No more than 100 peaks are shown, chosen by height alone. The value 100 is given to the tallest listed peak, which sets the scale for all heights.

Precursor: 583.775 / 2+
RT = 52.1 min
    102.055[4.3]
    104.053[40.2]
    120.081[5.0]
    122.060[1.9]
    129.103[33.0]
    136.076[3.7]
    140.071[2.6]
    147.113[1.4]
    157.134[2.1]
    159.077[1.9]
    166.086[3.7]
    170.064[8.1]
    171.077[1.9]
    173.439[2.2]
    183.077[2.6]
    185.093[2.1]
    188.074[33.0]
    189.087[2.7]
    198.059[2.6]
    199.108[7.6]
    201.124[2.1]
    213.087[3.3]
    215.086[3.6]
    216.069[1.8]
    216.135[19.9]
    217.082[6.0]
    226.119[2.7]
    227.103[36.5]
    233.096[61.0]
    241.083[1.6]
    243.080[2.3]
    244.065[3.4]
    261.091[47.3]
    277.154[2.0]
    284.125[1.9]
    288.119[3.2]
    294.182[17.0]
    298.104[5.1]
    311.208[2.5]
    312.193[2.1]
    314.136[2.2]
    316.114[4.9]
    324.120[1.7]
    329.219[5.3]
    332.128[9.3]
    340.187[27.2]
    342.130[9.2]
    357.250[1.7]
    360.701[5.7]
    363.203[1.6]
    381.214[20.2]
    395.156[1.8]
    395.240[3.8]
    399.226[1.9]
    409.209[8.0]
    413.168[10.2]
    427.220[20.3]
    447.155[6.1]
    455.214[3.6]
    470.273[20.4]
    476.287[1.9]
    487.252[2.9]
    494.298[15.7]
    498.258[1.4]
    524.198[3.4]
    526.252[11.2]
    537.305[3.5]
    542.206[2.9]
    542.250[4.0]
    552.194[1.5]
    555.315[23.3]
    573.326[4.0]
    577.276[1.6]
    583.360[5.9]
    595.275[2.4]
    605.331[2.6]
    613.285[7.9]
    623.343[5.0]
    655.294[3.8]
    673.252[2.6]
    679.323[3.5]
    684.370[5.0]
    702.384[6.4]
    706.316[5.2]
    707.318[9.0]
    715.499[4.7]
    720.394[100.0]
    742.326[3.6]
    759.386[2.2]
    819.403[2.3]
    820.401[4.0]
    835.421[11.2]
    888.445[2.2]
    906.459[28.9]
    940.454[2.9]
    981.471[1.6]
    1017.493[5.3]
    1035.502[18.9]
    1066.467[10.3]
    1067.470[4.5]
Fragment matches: 166.086 [y1] | 294.182 [y2] | 381.214 [y3] | 494.298 [y4] | 623.343 [y5] | 720.394 [y6] | 360.701 [y6++] | 835.421 [y7] | 906.459 [y8] | 1035.502 [y9] | 261.091 [b2] | 332.128 [b3] | 447.155 [b4] | 673.252 [b6] | 277.154 [y2-NH3] | 363.203 [y3-H2O] | 476.287 [y4-H2O] | 605.331 [y5-H2O] | 702.384 [y6-H2O] | 409.209 [y7-H2O++] | 888.445 [y8-H2O] | 1017.493 [y9-H2O] | 243.080 [b2-H2O] | 233.096 [a2] | 185.093 [int. DP-CO] | 199.108 [int. PE-CO] | 201.124 [int. LS] | 213.087 [int. DP] | 216.135 [int. SK] | 227.103 [int. PE] | 284.125 [int. ADP] | 298.104 [int. EAD-H2O] | 311.208 [int. LSK-H2O] | 316.114 [int. EAD] | 324.120 [int. DPE-H2O] | 329.219 [int. LSK] | 340.187 [int. PEL] | 342.130 [int. DPE] | 413.168 [int. EADP] | 427.220 [int. PELS] | 455.214 [int. DPEL] | 555.315 [int. PELSK] | 102.055 [imm. E] | 104.053 [imm. M] | 120.081 [imm. F]
Sequence: MEADPELSKF (0.99)
Elemental formula: C51H79N11O18S | Monoisotopic mass: 1165.5325 Da | Organism: Homo sapiens | Order not shown by the fragments: none

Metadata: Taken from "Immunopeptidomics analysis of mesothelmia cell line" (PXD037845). Biological source: Homo sapiens. Cryomilled cells lysed in IGEPAL buffer; HLA-I complexes captured with W6/32 antibody, eluted with 10% acetic acid, RP-HPLC fractionated into 48 fractions concatenated to 10; nanoLC C18 Orbitrap Fusion DDA, HCD, no enzyme. Proteolytic digestion was not part of the sample preparation. For these measurements the instrument was Orbitrap Fusion.